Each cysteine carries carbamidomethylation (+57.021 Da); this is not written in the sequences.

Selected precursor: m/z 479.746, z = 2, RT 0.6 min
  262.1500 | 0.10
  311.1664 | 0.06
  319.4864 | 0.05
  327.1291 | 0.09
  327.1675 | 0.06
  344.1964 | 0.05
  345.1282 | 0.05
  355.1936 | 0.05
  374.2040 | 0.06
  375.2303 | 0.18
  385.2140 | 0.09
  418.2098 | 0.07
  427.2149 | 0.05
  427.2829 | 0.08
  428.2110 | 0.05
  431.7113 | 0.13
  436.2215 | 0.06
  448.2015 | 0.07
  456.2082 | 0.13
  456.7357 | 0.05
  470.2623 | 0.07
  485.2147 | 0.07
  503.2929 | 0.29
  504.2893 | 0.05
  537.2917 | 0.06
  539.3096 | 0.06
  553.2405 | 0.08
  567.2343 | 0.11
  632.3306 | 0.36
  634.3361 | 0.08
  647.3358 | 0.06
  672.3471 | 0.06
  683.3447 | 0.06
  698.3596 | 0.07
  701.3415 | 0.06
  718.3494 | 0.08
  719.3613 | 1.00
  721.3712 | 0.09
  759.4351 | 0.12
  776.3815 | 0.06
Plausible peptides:
- (-17.03)-QKSEQLSR [very high, 98%]
Mods: cyclisation to pyroglutamate on the N-terminus; Calculated mass: 957.4880 Da; Intensity explained: 51%; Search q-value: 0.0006; Protein: Pericentrin (PCNT, O95613); Protein positions: 2618-2625; Species: Homo sapiens; Order taken from the database: Q1-K2, S7-R8
Annotated peaks: y2 (262.1500); b3 (327.1675); y3 (375.2303); a4 (428.2110); b4 (456.2082); y4 (503.2929); b5-17 (567.2343); y5 (632.3306); y6 (719.3613)

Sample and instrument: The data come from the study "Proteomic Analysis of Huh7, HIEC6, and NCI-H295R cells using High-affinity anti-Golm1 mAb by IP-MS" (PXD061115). Organism of origin: Homo sapiens. Experimental condition: strain: HIEC-6; treatment: control IgG pull-down; extract: immunoprecipitation. Protease: trypsin. What were the spectra measured on? Bruker Daltonics timsTOF series.